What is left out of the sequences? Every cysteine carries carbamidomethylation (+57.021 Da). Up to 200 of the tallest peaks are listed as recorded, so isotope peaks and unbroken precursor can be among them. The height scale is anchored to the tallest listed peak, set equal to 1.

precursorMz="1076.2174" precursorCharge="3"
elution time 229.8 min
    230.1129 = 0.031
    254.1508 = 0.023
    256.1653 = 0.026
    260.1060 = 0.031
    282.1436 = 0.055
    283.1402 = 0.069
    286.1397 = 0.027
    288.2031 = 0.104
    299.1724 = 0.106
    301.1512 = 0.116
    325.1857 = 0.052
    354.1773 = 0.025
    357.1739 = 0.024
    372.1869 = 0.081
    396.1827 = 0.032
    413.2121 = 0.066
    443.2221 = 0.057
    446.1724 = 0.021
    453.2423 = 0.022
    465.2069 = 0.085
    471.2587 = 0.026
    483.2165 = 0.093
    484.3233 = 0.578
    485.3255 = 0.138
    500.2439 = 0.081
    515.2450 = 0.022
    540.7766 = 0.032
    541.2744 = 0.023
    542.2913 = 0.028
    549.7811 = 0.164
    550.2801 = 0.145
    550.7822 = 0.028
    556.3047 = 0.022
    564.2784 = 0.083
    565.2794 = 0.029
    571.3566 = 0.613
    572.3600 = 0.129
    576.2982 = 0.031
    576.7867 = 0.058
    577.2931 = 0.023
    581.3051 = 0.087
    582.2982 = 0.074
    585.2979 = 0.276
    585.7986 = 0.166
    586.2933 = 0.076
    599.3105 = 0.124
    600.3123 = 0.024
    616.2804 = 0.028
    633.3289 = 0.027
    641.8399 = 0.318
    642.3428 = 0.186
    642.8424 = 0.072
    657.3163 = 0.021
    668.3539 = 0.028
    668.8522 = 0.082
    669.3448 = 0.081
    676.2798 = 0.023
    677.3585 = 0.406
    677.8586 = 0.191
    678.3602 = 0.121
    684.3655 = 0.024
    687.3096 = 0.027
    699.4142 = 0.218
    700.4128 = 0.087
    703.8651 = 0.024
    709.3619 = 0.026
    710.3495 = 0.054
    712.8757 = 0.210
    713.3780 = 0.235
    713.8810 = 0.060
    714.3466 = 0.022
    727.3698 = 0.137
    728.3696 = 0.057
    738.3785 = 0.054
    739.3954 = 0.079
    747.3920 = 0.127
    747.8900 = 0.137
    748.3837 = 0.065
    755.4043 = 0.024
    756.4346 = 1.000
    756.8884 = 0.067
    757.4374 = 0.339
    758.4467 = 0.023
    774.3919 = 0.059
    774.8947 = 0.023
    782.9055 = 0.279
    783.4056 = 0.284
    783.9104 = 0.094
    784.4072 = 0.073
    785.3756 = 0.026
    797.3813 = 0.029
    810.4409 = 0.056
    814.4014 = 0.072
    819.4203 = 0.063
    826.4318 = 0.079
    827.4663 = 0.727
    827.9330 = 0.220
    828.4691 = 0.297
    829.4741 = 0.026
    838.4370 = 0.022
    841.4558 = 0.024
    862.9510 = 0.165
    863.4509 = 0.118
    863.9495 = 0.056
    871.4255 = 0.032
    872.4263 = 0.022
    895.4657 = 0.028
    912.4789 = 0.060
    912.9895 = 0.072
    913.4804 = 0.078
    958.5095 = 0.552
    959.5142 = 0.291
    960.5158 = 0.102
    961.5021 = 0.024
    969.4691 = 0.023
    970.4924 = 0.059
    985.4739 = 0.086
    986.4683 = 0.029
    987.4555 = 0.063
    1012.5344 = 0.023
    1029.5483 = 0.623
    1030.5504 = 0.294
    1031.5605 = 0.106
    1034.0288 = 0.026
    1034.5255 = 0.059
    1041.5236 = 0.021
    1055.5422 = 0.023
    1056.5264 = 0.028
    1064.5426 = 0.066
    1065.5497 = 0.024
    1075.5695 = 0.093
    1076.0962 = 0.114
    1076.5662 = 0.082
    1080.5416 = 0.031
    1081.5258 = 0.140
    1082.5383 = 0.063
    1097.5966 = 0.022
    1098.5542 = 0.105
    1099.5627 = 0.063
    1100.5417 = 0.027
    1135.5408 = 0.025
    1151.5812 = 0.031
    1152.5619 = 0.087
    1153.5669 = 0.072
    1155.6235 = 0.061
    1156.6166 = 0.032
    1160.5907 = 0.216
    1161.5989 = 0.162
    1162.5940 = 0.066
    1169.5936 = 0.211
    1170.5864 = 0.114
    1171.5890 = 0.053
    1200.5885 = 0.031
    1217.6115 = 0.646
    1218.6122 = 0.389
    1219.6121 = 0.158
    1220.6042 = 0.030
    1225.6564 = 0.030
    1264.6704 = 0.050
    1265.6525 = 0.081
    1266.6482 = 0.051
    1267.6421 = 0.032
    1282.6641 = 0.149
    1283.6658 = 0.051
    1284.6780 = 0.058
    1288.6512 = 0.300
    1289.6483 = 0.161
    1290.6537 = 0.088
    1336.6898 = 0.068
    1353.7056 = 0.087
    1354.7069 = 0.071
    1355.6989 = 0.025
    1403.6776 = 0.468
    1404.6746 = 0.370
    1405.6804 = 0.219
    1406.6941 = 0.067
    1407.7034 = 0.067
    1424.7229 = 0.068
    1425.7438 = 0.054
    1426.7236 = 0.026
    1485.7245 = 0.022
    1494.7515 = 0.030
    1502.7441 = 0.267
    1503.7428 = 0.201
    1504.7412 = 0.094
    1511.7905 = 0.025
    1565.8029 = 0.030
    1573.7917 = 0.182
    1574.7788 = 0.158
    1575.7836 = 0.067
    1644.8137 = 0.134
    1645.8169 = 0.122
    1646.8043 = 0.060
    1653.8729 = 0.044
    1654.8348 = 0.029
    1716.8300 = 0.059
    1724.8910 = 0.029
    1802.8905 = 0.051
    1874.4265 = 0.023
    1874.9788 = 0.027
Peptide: QAVNSVQSGNLALAASAAAVDAGMAMAGQSPVLR
P(correct): 0.99
Competing matches: n/a
Modifications: none; Elemental formula: C134H228N42O46S2; Share of listed intensity explained: 64%; Cleavages seen: 29 of 33; Source protein: Polypyrimidine tract-binding protein 1 (PTBP1, P26599); Protein's organism: Homo sapiens; Precursor neutral mass: 3225.630 Da
Marked peaks: 288.2031 y2; 484.3233 y4; 571.3566 y5; 699.4142 y6; 756.4346 y7; 827.4663 y8; 958.5095 y9; 1029.5483 y10; 1160.5907 y11; 1217.6115 y12; 1288.6512 y13; 1403.6776 y14; 1502.7441 y15; 1573.7917 y16; 1644.8137 y17; 1802.8905 y19; 299.1724 b3; 413.2121 b4; 500.2439 b5; 599.3105 b6; 727.3698 b7; 814.4014 b8; 871.4255 b9; 985.4739 b10; 1098.5542 b11; 1169.5936 b12; 1282.6641 b13; 1353.7056 b14; 1511.7905 b16; 1653.8729 b18; 1724.8910 b19; 810.4409 y8-NH3; 1012.5344 y10-NH3; 1200.5885 y12-NH3; 1485.7245 y15-NH3; 1056.5264 y23-NH3++; 282.1436 b3-NH3; 396.1827 b4-NH3; 483.2165 b5-NH3; 581.3051 b6-H2O; 709.3619 b7-H2O; 710.3495 b7-NH3; 797.3813 b8-NH3; 1080.5416 b11-H2O; 1081.5258 b11-NH3; 1151.5812 b12-H2O; 1152.5619 b12-NH3; 1264.6704 b13-H2O; 1265.6525 b13-NH3; 1336.6898 b14-NH3; 1494.7515 b16-NH3; 1565.8029 b17-NH3; 230.1129 int AAS; 256.1653 int ALA; 260.1060 int AGM; 283.1402 int VNS-H2O; 286.1397 int AVD; 301.1512 int VNS; 357.1739 int AAVD; 372.1869 int AVNS; 485.3255 y4 isotope; 572.3600 y5 isotope; 600.3123 b6 isotope; 700.4128 y6 isotope; 728.3696 b7 isotope; 757.4374 y7 isotope; 758.4467 y7 2nd isotope; 828.4691 y8 isotope; 829.4741 y8 2nd isotope; 872.4263 b9 isotope; 959.5142 y9 isotope; 960.5158 y9 2nd isotope; 1030.5504 y10 isotope; 1031.5605 y10 2nd isotope; 1082.5383 b11-NH3 isotope; 1099.5627 b11 isotope; 1153.5669 b12-NH3 isotope; 1161.5989 y11 isotope; 1162.5940 y11 2nd isotope; 1218.6122 y12 isotope; 1219.6121 y12 2nd isotope; 1266.6482 b13-NH3 isotope; 1267.6421 b13-NH3 2nd isotope; 1283.6658 b13 isotope; 1284.6780 b13 2nd isotope; 1289.6483 y13 isotope; 1290.6537 y13 2nd isotope; 1354.7069 b14 isotope; 1355.6989 b14 2nd isotope; 1404.6746 y14 isotope; 1405.6804 y14 2nd isotope; 1406.6941 y14 3rd isotope; 1503.7428 y15 isotope; 1504.7412 y15 2nd isotope; 1645.8169 y17 isotope

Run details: Material from Homo sapiens was analysed. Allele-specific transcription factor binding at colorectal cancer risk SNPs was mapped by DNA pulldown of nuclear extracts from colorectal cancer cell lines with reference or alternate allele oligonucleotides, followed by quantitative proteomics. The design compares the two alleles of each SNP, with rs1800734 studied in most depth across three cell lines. Spectra were acquired by HCD fragmentation.